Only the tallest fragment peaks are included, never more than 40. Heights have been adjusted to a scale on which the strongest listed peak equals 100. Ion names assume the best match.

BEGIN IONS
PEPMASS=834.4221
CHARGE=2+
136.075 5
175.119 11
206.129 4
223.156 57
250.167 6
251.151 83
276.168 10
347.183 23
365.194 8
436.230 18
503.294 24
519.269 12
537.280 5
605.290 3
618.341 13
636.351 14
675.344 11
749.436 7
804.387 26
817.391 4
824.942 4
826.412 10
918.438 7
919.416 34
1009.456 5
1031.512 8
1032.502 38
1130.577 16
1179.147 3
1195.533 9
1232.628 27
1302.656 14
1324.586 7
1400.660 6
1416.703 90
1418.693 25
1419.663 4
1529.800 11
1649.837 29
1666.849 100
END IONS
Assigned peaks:
mz,ion
251.151,b2
223.156,a2
1032.502,y9
919.416,y8
1232.628,y11
804.387,y7
503.294,y4
347.183,b3-H2O
436.230,b4
636.351,b6
618.341,b6-H2O
519.269,b5-H2O
175.119,y1
675.344,y6
276.168,y2
365.194,b3
749.436,b7
1400.660,y13-NH3
537.280,b5
Call: HLNATVIN(deam)EGDINTR
Reliability: 0.55
Runners-up: HLNATVINEGDINTR with an M+1 precursor (0.45)
Either deamidation, or the instrument picked a heavier isotope.
Measured neutral mass: 1666.830 Da

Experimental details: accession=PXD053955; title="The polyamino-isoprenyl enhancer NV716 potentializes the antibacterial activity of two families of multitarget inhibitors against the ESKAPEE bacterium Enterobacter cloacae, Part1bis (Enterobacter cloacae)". Species: Enterobacter cloacae. Sample conditions: strain: ATCC 23355; material: cell lysate; extract: streptavidin enrichment of click-labelled proteins. Digestion protease: trypsin. Measurements were performed with Q Exactive Plus as the instrument. Fragments with a clear isotope pattern were recalculated as singly charged ions.